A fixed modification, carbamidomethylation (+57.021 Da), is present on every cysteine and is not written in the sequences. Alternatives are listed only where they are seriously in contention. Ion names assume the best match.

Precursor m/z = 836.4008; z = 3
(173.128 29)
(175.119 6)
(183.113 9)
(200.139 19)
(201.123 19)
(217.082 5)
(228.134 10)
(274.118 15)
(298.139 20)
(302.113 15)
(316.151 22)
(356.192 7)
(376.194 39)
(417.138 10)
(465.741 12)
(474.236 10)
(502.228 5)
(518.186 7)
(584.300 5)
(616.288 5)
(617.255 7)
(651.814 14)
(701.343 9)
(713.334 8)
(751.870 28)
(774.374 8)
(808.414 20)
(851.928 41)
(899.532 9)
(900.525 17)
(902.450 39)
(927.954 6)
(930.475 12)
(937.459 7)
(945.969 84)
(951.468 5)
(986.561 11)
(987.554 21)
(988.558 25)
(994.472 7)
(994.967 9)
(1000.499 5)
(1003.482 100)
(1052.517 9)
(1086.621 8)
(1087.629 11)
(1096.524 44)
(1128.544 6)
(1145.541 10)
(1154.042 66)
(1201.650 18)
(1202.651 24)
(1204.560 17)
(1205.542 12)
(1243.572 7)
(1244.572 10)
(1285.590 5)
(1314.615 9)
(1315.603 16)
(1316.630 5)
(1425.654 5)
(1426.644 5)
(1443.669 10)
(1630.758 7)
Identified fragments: 173.128: a2, 175.119: y1, 183.113: b2-H2O, 201.123: b2, 217.082: internal TD, 274.118: internal DW-CO, 298.139: b3-H2O, 302.113: internal DW, 316.151: b3, 376.194: y4, 417.138: internal DWD, 465.741: y9 2+, 474.236: a4, 502.228: b4, 518.186: internal TDWD, 616.288: y11 2+, 617.255: b5, 651.814: y12 2+, 701.343: y13 2+, 751.870: y14 2+, 774.374: y8, 808.414: y15 2+, 851.928: y16 2+, 902.450: y17 2+, 930.475: y9, 937.459: y18-NH3 2+, 945.969: y18 2+, 994.472: y19-H2O 2+, 994.967: y19-NH3 2+, 1003.482: y19 2+, 1096.524: y20 2+, 1154.042: y21 2+, 1204.560: y22 2+, 1285.590: y12-NH3
What it could be:
- VTDWDSTSITVAWDRPVSDGGSR: 99%
Modified residues: none; Precursor mass error: +3.2 ppm; Share of listed intensity explained: 70%; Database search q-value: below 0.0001; Measured neutral mass: 2506.181 Da; Residues whose order the peaks leave open: W13-D14, P16-D19, G20-S22

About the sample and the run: Source organism: Nasonia vitripennis. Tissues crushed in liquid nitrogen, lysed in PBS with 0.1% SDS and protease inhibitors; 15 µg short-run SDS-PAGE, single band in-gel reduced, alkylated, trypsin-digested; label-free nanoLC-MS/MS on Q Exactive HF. Digestion: trypsin. Instrument used: Q Exactive HF.